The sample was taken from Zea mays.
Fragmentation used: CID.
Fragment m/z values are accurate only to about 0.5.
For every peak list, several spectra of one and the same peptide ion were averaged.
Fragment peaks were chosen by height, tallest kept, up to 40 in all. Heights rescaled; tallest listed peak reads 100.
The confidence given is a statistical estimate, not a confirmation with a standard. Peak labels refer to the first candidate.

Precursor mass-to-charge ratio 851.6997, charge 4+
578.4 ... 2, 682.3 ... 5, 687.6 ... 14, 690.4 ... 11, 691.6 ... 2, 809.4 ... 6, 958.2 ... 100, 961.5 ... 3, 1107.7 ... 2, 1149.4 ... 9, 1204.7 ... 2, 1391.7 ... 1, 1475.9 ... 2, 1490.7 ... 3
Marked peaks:
| m/z | ion |
|---|---|
| 687.6 | b10-H2O++ |
| 690.4 | b4 |
| 1149.4 | y21++ |
| 809.4 | y7 |
| 1490.7 | b11 |
| 961.5 | b6-NH3 |
| 1107.7 | b7 |
| 1391.7 | b10 |
Candidates:
- (tmt)-YAIIC(cam)QENGLVPIVEPEILVDGPHDIDR, 0.60